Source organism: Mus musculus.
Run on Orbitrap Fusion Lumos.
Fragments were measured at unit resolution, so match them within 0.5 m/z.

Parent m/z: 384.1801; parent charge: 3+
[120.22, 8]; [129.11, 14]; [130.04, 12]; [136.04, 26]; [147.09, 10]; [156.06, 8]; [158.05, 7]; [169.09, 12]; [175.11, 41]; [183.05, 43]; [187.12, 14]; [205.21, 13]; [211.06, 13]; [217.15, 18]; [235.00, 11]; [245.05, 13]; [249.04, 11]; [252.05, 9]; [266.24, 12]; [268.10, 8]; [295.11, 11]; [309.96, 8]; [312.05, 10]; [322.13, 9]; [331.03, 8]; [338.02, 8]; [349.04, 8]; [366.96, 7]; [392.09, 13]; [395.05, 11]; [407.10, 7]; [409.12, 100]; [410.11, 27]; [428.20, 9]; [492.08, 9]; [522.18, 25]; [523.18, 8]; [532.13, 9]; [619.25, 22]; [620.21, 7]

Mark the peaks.
y_1-H2O = 129.11 | y_1 = 147.09 | y_4^2 or y_2-NH3 = 217.15 | a_2 = 268.10 | a_3 = 366.96 | b_3 or b_7^2 = 395.05 | y_8^2 = 428.20 | y_9^2 = 492.08 | b_4 or y_5 = 532.13 | y_6 or b_5 = 619.25

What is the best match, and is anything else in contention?
S[+79.9663]QVHSVAQSK
P(correct): 0.95

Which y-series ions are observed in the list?
y1, y8 and y9.

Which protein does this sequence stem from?
Collagen alpha-5(VI) chain (Col6a5, A6H584), residues 1102 to 1111.

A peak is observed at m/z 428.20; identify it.
That peak, m/z 428.20, is y_8^2: the last 8 residues (VHSVAQSK), charge 2+.